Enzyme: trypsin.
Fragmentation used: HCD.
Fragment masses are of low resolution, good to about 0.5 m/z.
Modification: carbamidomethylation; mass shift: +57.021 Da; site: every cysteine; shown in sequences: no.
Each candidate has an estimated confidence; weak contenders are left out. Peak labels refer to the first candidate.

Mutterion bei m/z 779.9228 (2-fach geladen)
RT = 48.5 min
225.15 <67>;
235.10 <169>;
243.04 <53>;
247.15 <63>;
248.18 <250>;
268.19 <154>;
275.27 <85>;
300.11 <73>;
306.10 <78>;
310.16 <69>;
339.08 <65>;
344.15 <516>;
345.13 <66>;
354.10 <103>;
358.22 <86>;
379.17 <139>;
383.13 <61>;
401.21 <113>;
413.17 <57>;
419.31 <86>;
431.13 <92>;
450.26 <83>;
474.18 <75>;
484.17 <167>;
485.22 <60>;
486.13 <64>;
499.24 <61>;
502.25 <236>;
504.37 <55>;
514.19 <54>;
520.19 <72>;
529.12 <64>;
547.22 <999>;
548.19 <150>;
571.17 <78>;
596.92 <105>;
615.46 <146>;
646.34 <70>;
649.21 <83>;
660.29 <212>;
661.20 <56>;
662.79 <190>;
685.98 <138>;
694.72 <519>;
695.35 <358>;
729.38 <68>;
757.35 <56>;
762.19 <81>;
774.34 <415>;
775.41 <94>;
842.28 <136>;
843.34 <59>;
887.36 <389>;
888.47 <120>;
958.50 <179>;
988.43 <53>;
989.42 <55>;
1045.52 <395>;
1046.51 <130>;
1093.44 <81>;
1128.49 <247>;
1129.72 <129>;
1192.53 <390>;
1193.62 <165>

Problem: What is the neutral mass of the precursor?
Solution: 1557.831 Da, obtained as 2 × (m/z − 1.00728).

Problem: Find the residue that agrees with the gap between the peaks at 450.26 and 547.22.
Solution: Peak-to-peak difference 96.96; matches proline (P), residue mass 97.05.

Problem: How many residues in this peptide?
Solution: Its length is 15 residues.

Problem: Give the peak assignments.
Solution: 248.18: y_2; 268.19: b_3; 339.08: a_4; 379.17: y_3; 450.26: y_4; 486.13: a_5; 514.19: b_5; 547.22: y_5; 548.19: y_5 iso1; 596.92: y_11^2; 646.34: y_12^2; 660.29: y_6; 661.20: y_6 iso1; 685.98: y_13-H2O^2; 694.72: y_13^2; 774.34: y_7; 775.41: y_7 iso1; 887.36: y_8; 888.47: y_8 iso1; 958.50: y_9; 1045.52: y_10; 1046.51: y_10 iso1; 1192.53: y_11; 1193.62: y_11 iso1

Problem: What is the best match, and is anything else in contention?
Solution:
#1 GLPVM(+15.99)SAINLPAMTK: confident, 99%